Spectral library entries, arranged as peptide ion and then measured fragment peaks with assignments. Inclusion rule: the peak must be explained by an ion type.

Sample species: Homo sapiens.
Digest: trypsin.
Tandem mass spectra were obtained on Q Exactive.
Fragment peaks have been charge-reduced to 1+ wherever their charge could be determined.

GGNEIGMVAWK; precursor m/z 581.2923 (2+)
147.111 = 10 y(1)
159.091 = 8 W immonium
172.070 = 3 int(GN)
189.068 = 2 int(GM)
216.097 = 3 int(NE-CO)
226.080 = 7 int(NE-H2O)
229.092 = 15 b(3)
244.091 = 15 int(NE)
258.121 = 2 int(AW)
288.136 = 7 int(GMV)
301.113 = 3 int(GNE)
330.140 = 7 a(4)
333.190 = 28 y(2)
340.123 = 2 b(4)-H2O
341.107 = 13 b(4)-NH3
358.134 = 25 b(4)
359.174 = 11 int(GMVA)
404.227 = 24 y(3)
443.223 = 6 a(5)
471.216 = 2 b(5)
503.296 = 11 y(4)
634.339 = 3 y(5)
691.355 = 100 y(6)
804.439 = 44 y(7)
933.486 = 6 y(8)
Confidence in the match: 0.99

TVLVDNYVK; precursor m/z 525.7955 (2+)
147.112 = 4 y(1)
173.128 = 100 a(2)
185.163 = 11 int(VL-CO)
201.122 = 31 b(2)
213.158 = 3 int(VL)
230.077 = 3 int(DN)
246.180 = 2 y(2)
314.208 = 3 b(3)
329.145 = 3 int(VDN)
393.139 = 8 int(DNY)
409.242 = 3 y(3)
492.208 = 7 int(VDNY)
523.286 = 11 y(4)
621.282 = 2 y(5)-NH3
638.311 = 25 y(5)
737.379 = 31 y(6)
850.463 = 98 y(7)
Confidence in the match: 0.99

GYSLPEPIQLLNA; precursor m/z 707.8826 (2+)
186.088 = 4 y(2)-H2O
187.070 = 30 y(2)-NH3
193.096 = 40 a(2)
204.097 = 39 y(2)
221.091 = 46 b(2)
290.112 = 100 b(3)-H2O
308.123 = 65 b(3)
324.155 = 11 int(PEP)
339.203 = 68 int(PIQ)
403.196 = 25 b(4)-H2O
421.205 = 5 b(4)
437.241 = 12 int(LPEP)
452.288 = 37 int(PIQL)
565.294 = 18 int(PEPIQ)
565.371 = 17 int(PIQLL)
678.377 = 37 int(PEPIQL)
768.462 = 25 y(7)
977.539 = 9 y(9)-NH3
985.486 = 8 b(9)
994.553 = 32 y(9)
1080.563 = 10 b(10)-H2O
Confidence in the match: 0.99